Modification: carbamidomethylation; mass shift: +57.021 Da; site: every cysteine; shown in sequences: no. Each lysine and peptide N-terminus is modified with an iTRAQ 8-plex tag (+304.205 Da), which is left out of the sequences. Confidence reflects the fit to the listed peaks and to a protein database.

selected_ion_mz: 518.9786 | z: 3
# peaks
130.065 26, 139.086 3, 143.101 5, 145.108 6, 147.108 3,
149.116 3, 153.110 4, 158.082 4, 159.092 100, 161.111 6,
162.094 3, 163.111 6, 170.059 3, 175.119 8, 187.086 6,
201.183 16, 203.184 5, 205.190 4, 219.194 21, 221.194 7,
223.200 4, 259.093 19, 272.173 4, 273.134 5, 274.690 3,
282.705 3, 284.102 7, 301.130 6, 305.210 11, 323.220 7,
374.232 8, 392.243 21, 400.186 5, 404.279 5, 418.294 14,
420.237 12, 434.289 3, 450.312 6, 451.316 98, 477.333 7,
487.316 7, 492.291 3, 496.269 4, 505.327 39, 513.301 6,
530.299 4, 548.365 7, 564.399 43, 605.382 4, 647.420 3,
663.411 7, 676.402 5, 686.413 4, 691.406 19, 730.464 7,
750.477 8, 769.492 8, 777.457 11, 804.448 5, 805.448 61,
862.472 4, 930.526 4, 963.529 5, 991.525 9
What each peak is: imm. W = 159.092 | internal WN-28 = 273.134 | y2^2 = 282.705 | internal WN = 301.130 | intact tag = 305.210 | b1 = 392.243 | y1-17 = 434.289 | y1 = 451.316 | a2 = 477.333 | b2-18 = 487.316 | b2 = 505.327 | precursor-17^3 = 513.301 | y2 = 564.399 | a3 = 663.411 | b3 = 691.406 | y3 = 750.477 | a4 = 777.457 | b4 = 805.448 | a5 = 963.529 | b5 = 991.525
Likeliest peptide: SLWNWIK (99%)
Intensity explained: 61%; Source protein: Enoyl reductase (ER) domain-containing protein (PTTT1_LOCUS24435, A0A8J9S7J4); Residues: 308-314; Order taken from the database: none

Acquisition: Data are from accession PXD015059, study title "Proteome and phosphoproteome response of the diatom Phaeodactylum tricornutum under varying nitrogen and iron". Organism of origin: Phaeodactylum tricornutum. Conditions of this sample: material: cells. The proteins had been digested by trypsin. Acquisition was done on LTQ Orbitrap Velos.